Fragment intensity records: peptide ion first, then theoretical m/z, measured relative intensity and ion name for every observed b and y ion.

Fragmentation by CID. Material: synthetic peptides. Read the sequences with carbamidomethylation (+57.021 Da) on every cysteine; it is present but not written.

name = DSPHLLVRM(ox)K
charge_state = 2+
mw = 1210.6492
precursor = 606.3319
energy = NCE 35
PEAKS
1065.551:9[b_9] 918.516:4[b_8] 912.545:9[y_7]
775.486:20[y_6] 762.414:13[b_7] 663.346:20[b_6]
662.402:27[y_5] 550.262:24[b_5] 549.318:60[y_4]
548.818:100[y_9 2+] 533.279:22[b_9 2+] 505.302:73[y_8 2+]
459.761:4[b_8 2+] 456.776:31[y_7 2+] 450.249:16[y_3]
437.178:11[b_4] 294.148:4[y_2]

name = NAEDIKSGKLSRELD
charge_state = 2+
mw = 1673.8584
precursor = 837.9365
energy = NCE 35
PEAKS
1489.786:1[y_13] 1360.743:5[y_12] 1245.716:15[y_11]
1143.600:5[b_11] 1132.632:28[y_10] 1056.568:8[b_10]
1004.537:56[y_9] 943.484:6[b_9] 917.505:35[y_8]
860.484:7[y_7] 815.389:21[b_8] 780.915:100[y_14 2+]
771.418:95[b_14 2+] 758.368:18[b_7] 745.396:18[y_13 2+]
732.389:19[y_6] 714.876:23[b_13 2+] 680.875:14[y_12 2+]
671.336:3[b_6] 650.354:14[b_12 2+] 623.362:34[y_11 2+]
619.305:22[y_5] 572.304:2[b_11 2+] 566.820:4[y_10 2+]
543.241:11[b_5] 532.273:8[y_4] 528.788:2[b_10 2+]
502.772:6[y_9 2+] 472.246:4[b_9 2+] 430.745:3[y_7 2+]
430.157:16[b_4] 379.688:2[b_7 2+] 315.130:3[b_3]

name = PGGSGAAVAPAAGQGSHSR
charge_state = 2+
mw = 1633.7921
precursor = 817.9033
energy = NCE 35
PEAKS
1373.656:1[b_17] 1336.672:1[y_15] 1279.650:2[y_14]
1208.613:13[y_13] 1137.576:22[y_12] 1092.543:2[b_14]
1038.508:72[y_11] 967.470:100[y_10] 907.463:3[b_12]
870.418:3[y_9] 836.426:2[b_11] 799.381:12[y_8]
769.377:5[y_18 2+] 765.389:2[b_10] 740.866:4[y_17 2+]
728.343:10[y_7] 671.322:2[y_6] 668.839:5[y_15 2+]
668.336:21[b_9] 640.329:6[y_14 2+] 597.299:17[b_8]
569.292:9[y_12 2+] 543.263:3[y_5] 498.231:7[b_7]
486.242:1[y_4] 427.194:4[b_6] 399.210:2[y_3]
299.135:2[b_4]

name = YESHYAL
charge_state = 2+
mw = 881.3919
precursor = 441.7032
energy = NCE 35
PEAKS
751.305:71[b_6] 719.336:15[y_6] 680.267:14[b_5]
590.293:100[y_5] 517.204:9[b_4] 503.261:2[y_4]
380.145:2[b_3] 376.156:32[b_6 2+] 366.202:6[y_3]
340.637:4[b_5 2+] 293.113:47[b_2] 203.139:9[y_2]
132.102:12[y_1]

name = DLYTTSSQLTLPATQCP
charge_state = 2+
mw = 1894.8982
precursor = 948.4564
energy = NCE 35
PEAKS
1620.812:3[b_15] 1403.683:2[y_13] 1391.705:3[b_13]
1302.636:3[y_12] 1223.615:49[b_11] 1215.604:2[y_11]
1128.572:1[y_10] 1110.531:14[b_10] 1009.484:9[b_9]
1000.513:5[y_9] 896.400:5[b_8] 887.429:11[y_8]
786.381:20[y_7] 768.341:1[b_7] 681.309:2[b_6]
673.297:100[y_6] 576.245:2[y_5] 505.208:2[y_4]

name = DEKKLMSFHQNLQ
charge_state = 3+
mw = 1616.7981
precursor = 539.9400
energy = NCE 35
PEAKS
745.391:4[b_6] 736.372:100[b_12 2+] 687.372:6[y_11 2+]
679.830:33[b_11 2+] 639.321:2[y_5] 623.324:8[y_10 2+]
614.351:3[b_5] 559.277:4[y_9 2+] 558.779:3[b_9 2+]
502.262:33[y_4] 490.250:9[b_8 2+] 437.214:1[y_7 2+]
374.203:1[y_3] 260.160:2[y_2] 245.077:2[b_2]

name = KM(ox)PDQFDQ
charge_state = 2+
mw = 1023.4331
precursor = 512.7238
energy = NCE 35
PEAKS
878.371:100[b_7] 763.344:73[b_6] 749.310:84[y_6]
616.276:33[b_5] 537.230:4[y_4] 488.217:18[b_4]
439.689:27[b_7 2+] 409.172:36[y_3] 382.176:7[b_6 2+]
276.138:53[b_2] 262.103:51[y_2] 244.612:9[b_4 2+]
147.076:7[y_1]

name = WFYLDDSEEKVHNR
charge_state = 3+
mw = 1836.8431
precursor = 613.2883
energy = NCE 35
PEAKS
832.373:1[b_13 2+] 826.389:14[y_13 2+] 752.855:100[y_12 2+]
725.329:1[b_5] 671.323:22[y_11 2+] 653.384:1[y_5]
557.268:6[y_9 2+] 525.289:3[y_4] 499.754:9[y_8 2+]
497.218:4[b_3] 426.221:3[y_3] 391.717:2[y_6 2+]
334.155:9[b_2] 327.196:1[y_5 2+] 289.162:10[y_2]

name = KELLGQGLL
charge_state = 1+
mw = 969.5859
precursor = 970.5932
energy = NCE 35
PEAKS
842.498:4[y_8] 839.499:100[b_8] 726.414:13[b_7]
713.456:7[y_7] 669.393:20[b_6] 600.372:6[y_6]
541.334:11[b_5] 487.287:3[y_5] 484.313:12[b_4]
430.266:6[y_4] 371.229:3[b_3]